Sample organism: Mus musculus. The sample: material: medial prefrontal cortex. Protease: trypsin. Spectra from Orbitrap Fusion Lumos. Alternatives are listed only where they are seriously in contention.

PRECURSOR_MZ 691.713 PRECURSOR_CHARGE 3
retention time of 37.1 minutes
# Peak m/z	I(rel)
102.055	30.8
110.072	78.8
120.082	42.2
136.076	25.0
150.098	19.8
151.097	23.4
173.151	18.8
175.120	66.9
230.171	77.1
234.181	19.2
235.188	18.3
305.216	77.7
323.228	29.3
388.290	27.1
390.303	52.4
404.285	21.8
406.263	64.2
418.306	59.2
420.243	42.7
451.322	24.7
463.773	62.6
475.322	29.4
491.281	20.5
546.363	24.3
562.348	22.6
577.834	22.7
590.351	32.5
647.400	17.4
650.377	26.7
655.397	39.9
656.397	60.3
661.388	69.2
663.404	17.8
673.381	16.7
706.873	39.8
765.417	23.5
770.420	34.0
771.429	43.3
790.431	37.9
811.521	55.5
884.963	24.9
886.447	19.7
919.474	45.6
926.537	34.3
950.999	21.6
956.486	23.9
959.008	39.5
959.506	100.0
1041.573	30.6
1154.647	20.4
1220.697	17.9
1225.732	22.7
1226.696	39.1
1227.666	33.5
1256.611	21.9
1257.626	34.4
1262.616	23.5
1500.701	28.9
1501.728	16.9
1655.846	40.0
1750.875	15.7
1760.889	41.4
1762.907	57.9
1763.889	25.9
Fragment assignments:
ion	m/z
y1	175.12
y4	811.52
y4²⁺	406.26
y5	926.54
y5²⁺	463.77
y6	1041.57
y7	1154.65
y7²⁺	577.83
y9²⁺	706.87
y12	1655.85
b1	418.31
b2	475.32
b3	546.36
b4	661.39
b5	790.43
b6	919.47
b9	1262.62
a1	390.30
immonium E	102.06
immonium F	120.08
intact tag	305.22
Leading candidate: (tmtpro)-IGADEEIDDFK(tmtpro)GR
Est. probability: 99%
Formula: C78[13C]14H147N19[15N]4O30
Calculated mass: 2072.1035 Da
Cleavages seen: 10 of 12
Organism: Mus musculus
Neutral mass: 2072.117 Da